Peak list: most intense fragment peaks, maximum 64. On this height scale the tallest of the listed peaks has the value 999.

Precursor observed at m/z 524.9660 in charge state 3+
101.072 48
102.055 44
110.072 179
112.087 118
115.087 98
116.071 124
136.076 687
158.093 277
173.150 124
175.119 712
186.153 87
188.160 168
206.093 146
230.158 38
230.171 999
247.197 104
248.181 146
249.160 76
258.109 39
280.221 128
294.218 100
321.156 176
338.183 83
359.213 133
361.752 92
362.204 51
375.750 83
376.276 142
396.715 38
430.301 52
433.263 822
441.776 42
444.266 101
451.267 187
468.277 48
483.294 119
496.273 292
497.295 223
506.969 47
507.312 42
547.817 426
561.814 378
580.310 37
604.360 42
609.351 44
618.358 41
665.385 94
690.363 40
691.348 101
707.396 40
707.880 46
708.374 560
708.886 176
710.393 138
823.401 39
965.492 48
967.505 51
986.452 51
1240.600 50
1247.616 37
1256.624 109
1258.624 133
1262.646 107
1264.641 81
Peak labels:
y(1) 175.119
y(2) 338.183
y(3) 451.267
y(4) 580.310
y(5) 708.374
y(6) 823.401
y(7) 986.452
b(1)^2 294.218
b(2)^2 375.750
b(3)^2 433.263
b(4)^2 497.295
b(5)^2 561.814
b(6)^2 618.358
y(1)-NH3 158.093
y(2)-NH3 321.156
y(5)-H2O 690.363
y(5)-NH3 691.348
b(6)-H2O^2 609.351
int. QE 258.109
imm. Q 101.072
imm. E 102.055
imm. R-NH3 112.087
imm. Y 136.076
tag ion 230.171
Proposed sequence: [TMT6plex]-K[TMT6plex]YDQELYR (prob. 99%)
Mods: a TMT 6/10/11-plex tag on the N-terminus and a TMT 6/10/11-plex tag on K1
Molecular formula: C66[13C]8H115N15[15N]2O20
Calculated mass: 1571.8713 Da
Intensity explained: 58%
Source protein: Ryanodine receptor 1 (Ryr1, E9PZQ0)
Protein's organism: Mus musculus

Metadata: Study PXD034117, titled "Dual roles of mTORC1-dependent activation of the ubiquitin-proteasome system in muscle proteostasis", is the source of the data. This one is from Mus musculus. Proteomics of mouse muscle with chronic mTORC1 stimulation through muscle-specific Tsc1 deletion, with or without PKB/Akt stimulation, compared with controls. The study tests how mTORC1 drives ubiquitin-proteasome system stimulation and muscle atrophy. Sample conditions: material: skeletal muscle. The peptides come from proteins digested with trypsin. Instrument | Q Exactive HF.